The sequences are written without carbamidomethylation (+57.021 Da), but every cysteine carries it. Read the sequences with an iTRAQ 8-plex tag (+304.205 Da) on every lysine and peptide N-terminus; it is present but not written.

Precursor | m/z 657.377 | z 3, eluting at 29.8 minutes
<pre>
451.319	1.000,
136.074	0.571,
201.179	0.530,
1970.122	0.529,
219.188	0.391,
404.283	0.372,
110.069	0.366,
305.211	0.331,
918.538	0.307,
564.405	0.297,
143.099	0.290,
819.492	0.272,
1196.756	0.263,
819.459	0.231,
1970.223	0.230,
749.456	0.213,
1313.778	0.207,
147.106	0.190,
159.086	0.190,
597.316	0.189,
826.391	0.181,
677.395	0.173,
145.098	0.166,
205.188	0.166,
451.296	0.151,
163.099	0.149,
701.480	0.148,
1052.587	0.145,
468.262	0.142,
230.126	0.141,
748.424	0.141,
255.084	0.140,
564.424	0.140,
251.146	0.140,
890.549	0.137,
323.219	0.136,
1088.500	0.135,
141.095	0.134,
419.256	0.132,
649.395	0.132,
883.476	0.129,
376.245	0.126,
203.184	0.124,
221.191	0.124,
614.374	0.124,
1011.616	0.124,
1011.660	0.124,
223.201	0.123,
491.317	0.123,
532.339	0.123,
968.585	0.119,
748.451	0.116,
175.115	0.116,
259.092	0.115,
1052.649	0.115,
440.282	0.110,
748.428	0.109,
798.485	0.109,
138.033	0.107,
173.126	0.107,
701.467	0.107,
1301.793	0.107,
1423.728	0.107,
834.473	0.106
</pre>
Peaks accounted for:
ion	m/z
y1 +K	451.319
y2 +L	564.405
y3 +H	701.467
y6 +YST	1052.587
b1 +V	404.283
b2 +S	491.317
b3 +W	677.395
b4 +A	748.428
b5 +A	819.459
b6 +V	918.538
a3	649.395
a6	890.549
Imm-H	110.069
Imm-Y	136.074
intact tag	305.211
Match: VSWAAVYSTHLK (very high, 99%)
PTMs: only the fixed ones | Molecular formula: C78[13C]14H144N22[15N]2O23 | Matched intensity: 35% | Cleavages seen: 9 of 11 | Neutral mass: 1969.109 Da

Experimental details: In terms of species, the sample is from Arachis hypogaea. Digested with trypsin. The instrument was TripleTOF 5600.